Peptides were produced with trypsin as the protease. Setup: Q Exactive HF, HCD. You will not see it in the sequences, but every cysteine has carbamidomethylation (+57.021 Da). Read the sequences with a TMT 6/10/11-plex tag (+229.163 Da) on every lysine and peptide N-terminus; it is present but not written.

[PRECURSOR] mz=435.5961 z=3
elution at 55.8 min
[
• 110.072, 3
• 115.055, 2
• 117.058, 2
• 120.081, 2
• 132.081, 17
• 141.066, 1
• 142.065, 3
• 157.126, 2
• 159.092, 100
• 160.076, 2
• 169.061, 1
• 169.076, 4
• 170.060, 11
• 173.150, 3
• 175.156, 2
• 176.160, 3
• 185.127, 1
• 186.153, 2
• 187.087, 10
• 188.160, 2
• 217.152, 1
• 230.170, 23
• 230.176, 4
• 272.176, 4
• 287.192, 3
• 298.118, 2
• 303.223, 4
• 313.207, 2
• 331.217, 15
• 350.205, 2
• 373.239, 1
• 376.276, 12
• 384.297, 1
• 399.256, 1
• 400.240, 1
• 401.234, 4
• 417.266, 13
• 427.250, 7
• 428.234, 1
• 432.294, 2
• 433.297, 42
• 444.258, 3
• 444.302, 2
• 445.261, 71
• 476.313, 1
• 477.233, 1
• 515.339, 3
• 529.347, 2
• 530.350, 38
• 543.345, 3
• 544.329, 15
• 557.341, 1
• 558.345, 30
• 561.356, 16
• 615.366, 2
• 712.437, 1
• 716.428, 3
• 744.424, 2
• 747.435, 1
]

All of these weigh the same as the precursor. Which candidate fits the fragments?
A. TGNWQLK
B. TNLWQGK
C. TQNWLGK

TNLWQGK, option B. Matching the b and y ions to the spectrum gives 2 for A, 9 for B and 4 for C.

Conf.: high
Labelled peaks: 159.092 imm(W), 445.261 b(2), 433.297 y(2), 530.350 a(3), 558.345 b(3), 230.170 tag ion, 561.356 y(3), 331.217 b(1), 544.329 y(3)-NH3, 417.266 a(2), 376.276 y(1), 427.250 b(2)-H2O, 303.223 a(1), 543.345 y(3)-H2O, 716.428 a(4), 744.424 b(4), 428.234 b(2)-NH3, 217.152 y(2)²⁺, 747.435 y(4)